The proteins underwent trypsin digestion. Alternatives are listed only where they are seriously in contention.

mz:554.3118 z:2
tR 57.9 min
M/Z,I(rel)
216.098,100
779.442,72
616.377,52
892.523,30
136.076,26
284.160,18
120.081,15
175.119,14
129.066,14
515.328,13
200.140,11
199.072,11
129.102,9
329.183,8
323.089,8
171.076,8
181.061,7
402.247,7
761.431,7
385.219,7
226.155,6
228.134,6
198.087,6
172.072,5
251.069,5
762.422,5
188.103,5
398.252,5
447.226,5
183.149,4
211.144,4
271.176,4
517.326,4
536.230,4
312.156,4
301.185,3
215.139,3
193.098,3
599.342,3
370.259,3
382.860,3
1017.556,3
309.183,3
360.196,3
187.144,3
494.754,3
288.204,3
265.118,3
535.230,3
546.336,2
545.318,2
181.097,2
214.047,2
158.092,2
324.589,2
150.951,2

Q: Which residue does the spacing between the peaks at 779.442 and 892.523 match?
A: Gap: 113.081 | Match: leucine or isoleucine (L/I) | Residue mass: 113.084

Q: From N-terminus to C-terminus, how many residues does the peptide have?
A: The peptide is 9 residues long.

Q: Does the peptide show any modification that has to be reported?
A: No modification to report.

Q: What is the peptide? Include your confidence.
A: TNIYTLNLR [high]

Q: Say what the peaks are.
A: imm(Y) (136.076), y1-NH3 (158.092), y1 (175.119), int(TL-CO) (187.144), a2 (188.103), b2-H2O (198.087), b2-NH3 (199.072), int(NI-CO) (200.140), int(TL) (215.139), b2 (216.098), int(NI) (228.134), int(YT) (265.118), y2-NH3 (271.176), y2 (288.204), a3 (301.185), b3-NH3 (312.156), b3 (329.183), y3-NH3 (385.219), y3 (402.247), y4 (515.328), y5 (616.377), y6-H2O (761.431), y6-NH3 (762.422), y6 (779.442), y7 (892.523)

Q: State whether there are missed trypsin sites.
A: No, none.

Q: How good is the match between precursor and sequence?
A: Taking 554.3115 as the calculated m/z, the error equals +0.6 ppm.

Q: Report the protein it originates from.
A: WD40-like Beta Propeller Repeat (GCM10007049_02860, A0A918PMY6, Echinicola pacifica), residues 419 to 427.